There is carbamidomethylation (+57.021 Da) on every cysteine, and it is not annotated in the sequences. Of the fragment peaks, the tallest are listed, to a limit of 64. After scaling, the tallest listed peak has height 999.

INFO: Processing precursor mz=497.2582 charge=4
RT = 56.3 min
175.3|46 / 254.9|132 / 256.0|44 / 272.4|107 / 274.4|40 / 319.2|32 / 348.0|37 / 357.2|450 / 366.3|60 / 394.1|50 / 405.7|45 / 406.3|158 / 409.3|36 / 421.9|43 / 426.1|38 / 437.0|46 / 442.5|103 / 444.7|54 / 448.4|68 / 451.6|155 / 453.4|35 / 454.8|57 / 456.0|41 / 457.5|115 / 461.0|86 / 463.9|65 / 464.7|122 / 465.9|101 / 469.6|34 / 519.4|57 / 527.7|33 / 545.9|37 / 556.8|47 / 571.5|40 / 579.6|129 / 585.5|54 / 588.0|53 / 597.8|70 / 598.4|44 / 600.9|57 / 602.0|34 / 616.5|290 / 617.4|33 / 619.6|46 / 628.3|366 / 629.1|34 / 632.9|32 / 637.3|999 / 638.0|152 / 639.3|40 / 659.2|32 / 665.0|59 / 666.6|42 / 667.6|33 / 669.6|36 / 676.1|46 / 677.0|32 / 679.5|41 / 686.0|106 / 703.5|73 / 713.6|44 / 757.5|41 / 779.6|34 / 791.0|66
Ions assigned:
319.2: y3 +GDK
406.3: y4 +S
519.4: y5 +I
616.5: y6 +P
357.2: y7^2 +P
571.5: b5
637.3: b12^2
686.0: b13^2 +P
628.3: b12-18^2
617.4: y6 M+1
First choice: VKDEVSAEKEASPPISGDK
Estimated confidence: high, 99%
Theoretical neutral mass: 1984.9953 Da
Matched intensity: 44%
Bonds covered: 6 of 18
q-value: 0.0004
Precursor neutral mass: 1985.004 Da
Order taken from the database: V1-V5, S6-S12, G17-K19

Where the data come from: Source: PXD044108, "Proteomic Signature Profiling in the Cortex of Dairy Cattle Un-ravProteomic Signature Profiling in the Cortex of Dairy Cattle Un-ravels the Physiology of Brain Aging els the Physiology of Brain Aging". Derived from Bos taurus. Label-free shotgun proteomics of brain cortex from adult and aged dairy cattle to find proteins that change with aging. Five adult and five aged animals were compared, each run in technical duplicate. Conditions of this sample: material: brain cortex; health: healthy; treatment: aged (16-24 years). Digestion protease: trypsin. Setup: LTQ Orbitrap, CID. Low-resolution MS/MS; allow 0.5 m/z on fragment masses.